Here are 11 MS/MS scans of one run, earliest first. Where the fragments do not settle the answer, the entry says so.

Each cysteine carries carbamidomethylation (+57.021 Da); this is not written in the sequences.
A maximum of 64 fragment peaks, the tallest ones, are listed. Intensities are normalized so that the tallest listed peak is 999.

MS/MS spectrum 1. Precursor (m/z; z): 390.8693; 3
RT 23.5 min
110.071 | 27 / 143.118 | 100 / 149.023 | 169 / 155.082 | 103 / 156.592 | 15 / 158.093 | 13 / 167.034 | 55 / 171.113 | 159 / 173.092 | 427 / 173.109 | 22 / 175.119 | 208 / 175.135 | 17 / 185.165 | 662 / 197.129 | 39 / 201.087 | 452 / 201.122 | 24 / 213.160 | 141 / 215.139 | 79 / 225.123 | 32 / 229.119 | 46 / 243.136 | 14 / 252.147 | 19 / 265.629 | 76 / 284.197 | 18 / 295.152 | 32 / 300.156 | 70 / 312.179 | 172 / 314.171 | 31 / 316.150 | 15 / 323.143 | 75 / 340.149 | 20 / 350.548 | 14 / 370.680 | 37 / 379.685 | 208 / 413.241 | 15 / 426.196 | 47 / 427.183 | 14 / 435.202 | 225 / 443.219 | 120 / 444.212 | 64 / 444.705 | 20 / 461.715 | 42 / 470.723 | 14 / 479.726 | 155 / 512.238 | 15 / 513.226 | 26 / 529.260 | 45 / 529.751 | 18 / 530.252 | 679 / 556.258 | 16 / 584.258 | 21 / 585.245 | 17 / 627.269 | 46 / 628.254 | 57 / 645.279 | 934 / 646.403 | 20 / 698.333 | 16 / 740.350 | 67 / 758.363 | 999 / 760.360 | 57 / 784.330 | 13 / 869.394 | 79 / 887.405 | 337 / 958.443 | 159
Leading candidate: IVAELDSMHR
Assignment confidence: firm
Precursor error: -0.2 ppm
Explained intensity: 90%
Cleavages seen: 9 of 9
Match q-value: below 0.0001
Peak annotations: H immonium at 110.071; internal VA-CO at 143.118; y2 2+ at 156.592; y1-NH3 at 158.093; internal VA at 171.113; internal AE-CO at 173.092; y1 at 175.119; a2 at 185.165; internal AE at 201.087; b2 at 213.160; internal EL-CO at 215.139; internal EL-H2O at 225.123; internal LD at 229.119; internal EL at 243.136; y4 2+ at 265.629; b3 at 284.197; y2-NH3 at 295.152; internal VAE at 300.156; y2 at 312.179; internal AEL at 314.171; internal LDS at 316.150; y5 2+ at 323.143; y6-H2O 2+ at 370.680; y6 2+ at 379.685; b4 at 413.241; y3-NH3 at 426.196; y7-H2O 2+ at 435.202; y3 at 443.219; y8-H2O 2+ at 470.723; y8 2+ at 479.726; y4-H2O at 512.238; y4-NH3 at 513.226; y9 2+ at 529.260; y4 at 530.252; y5-H2O at 627.269; y5-NH3 at 628.254; y5 at 645.279; y6-H2O at 740.350; y6 at 758.363; y7-H2O at 869.394; y7 at 887.405; y8 at 958.443

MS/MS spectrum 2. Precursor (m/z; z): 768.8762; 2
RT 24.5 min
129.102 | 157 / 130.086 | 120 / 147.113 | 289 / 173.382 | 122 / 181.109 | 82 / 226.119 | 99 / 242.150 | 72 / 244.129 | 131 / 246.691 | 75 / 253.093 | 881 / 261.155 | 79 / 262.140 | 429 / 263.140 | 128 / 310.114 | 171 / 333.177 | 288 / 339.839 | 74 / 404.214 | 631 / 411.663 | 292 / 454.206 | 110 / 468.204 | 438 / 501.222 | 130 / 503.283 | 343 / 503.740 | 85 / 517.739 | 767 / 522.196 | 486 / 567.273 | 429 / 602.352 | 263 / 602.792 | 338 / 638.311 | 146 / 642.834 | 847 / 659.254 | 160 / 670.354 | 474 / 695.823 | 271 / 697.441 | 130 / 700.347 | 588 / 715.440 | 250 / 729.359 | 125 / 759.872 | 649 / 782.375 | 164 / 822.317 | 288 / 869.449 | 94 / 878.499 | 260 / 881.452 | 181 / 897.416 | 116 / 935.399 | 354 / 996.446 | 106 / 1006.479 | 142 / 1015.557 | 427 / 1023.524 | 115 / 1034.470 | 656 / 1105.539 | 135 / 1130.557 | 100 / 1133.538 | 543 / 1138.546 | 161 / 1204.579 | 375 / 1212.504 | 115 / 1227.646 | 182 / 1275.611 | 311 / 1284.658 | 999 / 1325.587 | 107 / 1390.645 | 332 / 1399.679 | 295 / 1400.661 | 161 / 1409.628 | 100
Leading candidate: HDGPDHYLVVAADK
Assignment confidence: firm
Precursor error: +0.6 ppm
Explained intensity: 82%
Cleavages seen: 12 of 13
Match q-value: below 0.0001
Peak annotations: y1-H2O at 129.102; y1-NH3 at 130.086; y1 at 147.113; internal VAA at 242.150; y2-H2O at 244.129; b2 at 253.093; y2 at 262.140; b3 at 310.114; y3 at 333.177; y4 at 404.214; b7 2+ at 411.663; b8 2+ at 468.204; y5 at 503.283; b9 2+ at 517.739; b5 at 522.196; b10 2+ at 567.273; y6 at 602.352; b11 2+ at 602.792; b12 2+ at 638.311; y12 2+ at 642.834; b6 at 659.254; b13 2+ at 695.823; y13 2+ at 700.347; y7 at 715.440; p-H2O 2+ at 759.872; b7 at 822.317; y8 at 878.499; b8 at 935.399; a9 at 1006.479; y9 at 1015.557; b9 at 1034.470; a10 at 1105.539; b10 at 1133.538; b11 at 1204.579; y11 at 1227.646; b12 at 1275.611; y12 at 1284.658; b13 at 1390.645; y13 at 1399.679

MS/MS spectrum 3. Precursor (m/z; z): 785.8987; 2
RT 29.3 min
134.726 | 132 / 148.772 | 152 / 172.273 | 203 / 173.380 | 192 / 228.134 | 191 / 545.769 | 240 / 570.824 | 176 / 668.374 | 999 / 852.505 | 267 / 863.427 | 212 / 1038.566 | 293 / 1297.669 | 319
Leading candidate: ICTSAGEALPPEIGR
Assignment confidence: good
Precursor error: +0.5 ppm
Explained intensity: 56%
Cleavages seen: 4 of 14
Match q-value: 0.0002
Peak annotations: y6 at 668.374; y8 at 852.505; y10 at 1038.566; y13 at 1297.669

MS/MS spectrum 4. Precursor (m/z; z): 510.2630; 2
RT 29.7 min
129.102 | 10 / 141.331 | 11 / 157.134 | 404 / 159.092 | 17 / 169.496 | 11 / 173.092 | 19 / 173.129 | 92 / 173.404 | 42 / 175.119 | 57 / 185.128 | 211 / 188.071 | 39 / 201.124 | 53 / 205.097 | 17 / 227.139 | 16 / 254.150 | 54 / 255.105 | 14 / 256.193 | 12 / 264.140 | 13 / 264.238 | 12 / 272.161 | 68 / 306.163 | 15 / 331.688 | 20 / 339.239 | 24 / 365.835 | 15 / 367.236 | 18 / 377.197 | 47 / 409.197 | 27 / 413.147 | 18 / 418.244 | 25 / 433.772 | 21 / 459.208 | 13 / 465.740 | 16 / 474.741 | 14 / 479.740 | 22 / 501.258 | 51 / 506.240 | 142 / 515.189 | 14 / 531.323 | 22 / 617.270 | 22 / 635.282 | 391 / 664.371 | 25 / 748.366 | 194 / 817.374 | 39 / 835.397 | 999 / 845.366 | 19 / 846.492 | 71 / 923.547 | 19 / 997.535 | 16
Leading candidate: ALSLEEAMR
Assignment confidence: firm
Precursor error: -0.3 ppm
Explained intensity: 83%
Cleavages seen: 8 of 8
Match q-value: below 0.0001
Peak annotations: a2 at 157.134; internal LS-CO at 173.129; y1 at 175.119; b2 at 185.128; internal LS at 201.124; b3-H2O at 254.150; b3 at 272.161; y2 at 306.163; b4-H2O at 367.236; y3 at 377.197; y7-H2O 2+ at 409.197; internal SLEE at 459.208; y8-H2O 2+ at 465.740; y8 2+ at 474.741; p-H2O 2+ at 501.258; y4 at 506.240; y5-H2O at 617.270; y5 at 635.282; y6 at 748.366; y7 at 835.397

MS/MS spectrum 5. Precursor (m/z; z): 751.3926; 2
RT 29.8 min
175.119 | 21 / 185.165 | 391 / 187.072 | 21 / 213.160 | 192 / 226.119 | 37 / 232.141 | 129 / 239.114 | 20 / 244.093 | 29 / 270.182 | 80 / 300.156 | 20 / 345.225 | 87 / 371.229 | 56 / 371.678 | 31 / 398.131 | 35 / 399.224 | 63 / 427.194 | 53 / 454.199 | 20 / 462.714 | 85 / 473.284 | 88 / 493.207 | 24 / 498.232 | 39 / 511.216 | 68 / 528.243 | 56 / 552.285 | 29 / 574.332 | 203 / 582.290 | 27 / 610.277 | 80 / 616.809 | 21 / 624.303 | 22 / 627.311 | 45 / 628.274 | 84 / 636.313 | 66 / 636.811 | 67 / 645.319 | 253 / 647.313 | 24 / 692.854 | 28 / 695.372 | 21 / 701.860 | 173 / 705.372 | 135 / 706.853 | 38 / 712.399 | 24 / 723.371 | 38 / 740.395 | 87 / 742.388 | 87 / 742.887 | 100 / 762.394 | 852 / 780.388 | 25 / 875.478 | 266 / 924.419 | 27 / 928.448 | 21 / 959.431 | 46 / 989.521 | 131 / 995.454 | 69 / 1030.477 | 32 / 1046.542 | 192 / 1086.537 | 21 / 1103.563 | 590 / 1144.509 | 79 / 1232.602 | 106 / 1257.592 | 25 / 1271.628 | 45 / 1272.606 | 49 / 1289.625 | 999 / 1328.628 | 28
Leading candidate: VIGEGGNLGMTQLGR
Assignment confidence: firm
Precursor error: -0.8 ppm
Explained intensity: 84%
Cleavages seen: 14 of 14
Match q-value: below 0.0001
Peak annotations: y1 at 175.119; a2 at 185.165; internal GE at 187.072; b2 at 213.160; y2 at 232.141; internal GEG at 244.093; b3 at 270.182; internal IGE at 300.156; y3 at 345.225; a4 at 371.229; b4 at 399.224; y4 at 473.284; y11 2+ at 552.285; y5 at 574.332; y12 2+ at 616.809; b7 at 627.311; y13-H2O 2+ at 636.313; y13-H2O 2+ 13C at 636.811; y13 2+ at 645.319; y14-H2O 2+ at 692.854; y14 2+ at 701.860; y6 at 705.372; a8 at 712.399; b8-NH3 at 723.371; b8 at 740.395; p-H2O 2+ at 742.388; p-NH3 2+ at 742.887; y7 at 762.394; b9-NH3 at 780.388; y8 at 875.478; y9 at 989.521; y10 at 1046.542; y11-NH3 at 1086.537; y11 at 1103.563; y12 at 1232.602; y13-H2O at 1271.628; y13-NH3 at 1272.606; y13 at 1289.625

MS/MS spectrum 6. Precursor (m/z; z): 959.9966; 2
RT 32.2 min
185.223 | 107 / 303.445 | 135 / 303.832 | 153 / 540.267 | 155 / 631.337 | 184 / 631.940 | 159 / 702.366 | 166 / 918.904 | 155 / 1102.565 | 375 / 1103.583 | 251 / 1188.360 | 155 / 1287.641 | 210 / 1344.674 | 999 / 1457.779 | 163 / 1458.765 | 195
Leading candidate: VSQFLGGQGTELANGIEAK
Assignment confidence: good
Precursor error: -0.5 ppm
Explained intensity: 59%
Cleavages seen: 6 of 18
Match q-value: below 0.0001
Peak annotations: y6 at 631.337; y7 at 702.366; y11 at 1102.565; y13 at 1287.641; y14 at 1344.674; y15 at 1457.779

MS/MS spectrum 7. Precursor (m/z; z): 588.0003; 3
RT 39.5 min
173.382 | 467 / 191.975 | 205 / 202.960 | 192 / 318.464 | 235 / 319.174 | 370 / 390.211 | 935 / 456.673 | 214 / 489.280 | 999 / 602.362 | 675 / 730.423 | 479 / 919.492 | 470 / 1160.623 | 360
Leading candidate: GKQIYTLDLGALVAGSR
Assignment confidence: good
Precursor error: +0.3 ppm
Explained intensity: 70%
Cleavages seen: 6 of 16
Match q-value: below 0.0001
Peak annotations: y3 at 319.174; y4 at 390.211; y5 at 489.280; y6 at 602.362; y8 at 730.423; b8 at 919.492

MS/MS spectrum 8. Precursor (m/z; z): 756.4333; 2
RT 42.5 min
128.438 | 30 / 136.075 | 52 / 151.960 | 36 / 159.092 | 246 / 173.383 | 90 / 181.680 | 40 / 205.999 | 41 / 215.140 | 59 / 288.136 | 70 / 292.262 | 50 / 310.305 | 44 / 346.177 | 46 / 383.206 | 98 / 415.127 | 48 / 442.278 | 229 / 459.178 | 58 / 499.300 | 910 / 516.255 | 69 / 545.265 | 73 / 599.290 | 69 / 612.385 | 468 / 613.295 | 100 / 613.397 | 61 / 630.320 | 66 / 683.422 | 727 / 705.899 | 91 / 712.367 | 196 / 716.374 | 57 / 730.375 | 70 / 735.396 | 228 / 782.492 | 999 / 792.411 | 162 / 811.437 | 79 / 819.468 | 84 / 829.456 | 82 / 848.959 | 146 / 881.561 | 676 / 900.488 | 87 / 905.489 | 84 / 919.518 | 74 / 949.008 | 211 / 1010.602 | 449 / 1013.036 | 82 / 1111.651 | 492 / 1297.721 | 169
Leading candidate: LTWTEVVAIGPAVR
Assignment confidence: firm
Precursor error: +0.8 ppm
Explained intensity: 75%
Cleavages seen: 9 of 13
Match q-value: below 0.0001
Peak annotations: W immonium at 159.092; b2 at 215.140; internal TW at 288.136; b3-H2O at 383.206; y4 at 442.278; y5 at 499.300; y6 at 612.385; b5-H2O at 613.295; y7 at 683.422; b6-H2O at 712.367; b6 at 730.375; y8 at 782.492; b7-H2O at 811.437; b7 at 829.456; y9 at 881.561; b8 at 900.488; y10 at 1010.602; y11 at 1111.651; y12 at 1297.721

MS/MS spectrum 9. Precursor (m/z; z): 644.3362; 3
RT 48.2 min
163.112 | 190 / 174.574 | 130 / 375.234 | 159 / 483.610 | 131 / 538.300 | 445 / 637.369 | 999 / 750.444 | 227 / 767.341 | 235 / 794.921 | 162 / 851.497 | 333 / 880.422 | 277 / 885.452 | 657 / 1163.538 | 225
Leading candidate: SSQM(ox)IFGIAETIVYLSR
Assignment confidence: good
Precursor error: -0.1 ppm
Explained intensity: 70%
Cleavages seen: 7 of 16
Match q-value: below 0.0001
Peak annotations: y3 at 375.234; y4 at 538.300; y5 at 637.369; y6 at 750.444; b7 at 767.341; y7 at 851.497; b8 at 880.422; b11-H2O at 1163.538

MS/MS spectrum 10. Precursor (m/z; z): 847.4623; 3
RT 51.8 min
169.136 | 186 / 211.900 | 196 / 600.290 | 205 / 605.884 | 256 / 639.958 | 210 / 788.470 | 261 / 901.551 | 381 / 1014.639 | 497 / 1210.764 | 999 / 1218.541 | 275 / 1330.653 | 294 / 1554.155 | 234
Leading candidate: TNGQQGGTLSDTGLPVIILWTLGAK
Assignment confidence: tentative
Peak annotations: y11 2+ at 605.884; y7 at 788.470; y8 at 901.551; y9 at 1014.639; y11 at 1210.764

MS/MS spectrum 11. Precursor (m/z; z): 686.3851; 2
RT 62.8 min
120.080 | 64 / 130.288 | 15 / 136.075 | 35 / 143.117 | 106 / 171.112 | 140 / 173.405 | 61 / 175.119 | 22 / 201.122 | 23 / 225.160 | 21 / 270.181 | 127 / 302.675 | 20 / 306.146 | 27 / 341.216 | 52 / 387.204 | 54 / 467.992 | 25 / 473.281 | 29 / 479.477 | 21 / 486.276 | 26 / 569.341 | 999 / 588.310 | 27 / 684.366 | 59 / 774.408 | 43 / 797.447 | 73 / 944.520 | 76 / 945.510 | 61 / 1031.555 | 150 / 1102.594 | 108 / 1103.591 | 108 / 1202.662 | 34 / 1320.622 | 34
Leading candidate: AVVASFLDPPLSR
Assignment confidence: firm
Precursor error: -0.1 ppm
Explained intensity: 81%
Cleavages seen: 8 of 12
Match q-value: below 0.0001
Peak annotations: F immonium at 120.080; a2 at 143.117; b2 at 171.112; y1 at 175.119; internal LS at 201.122; b3 at 270.181; internal ASF at 306.146; b4 at 341.216; y5 at 569.341; y6 at 684.366; y7 at 797.447; y8 at 944.520; y9 at 1031.555; y10 at 1102.594; y10 13C at 1103.591

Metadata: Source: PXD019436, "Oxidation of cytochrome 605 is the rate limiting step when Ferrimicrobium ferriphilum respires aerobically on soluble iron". Sample: Ferrimicrobium acidiphilum DSM 19497. Conditions of this sample: strain: DSM 19497; material: cells. Proteins were proteolysed with trypsin. Acquisition: HCD on Orbitrap Fusion.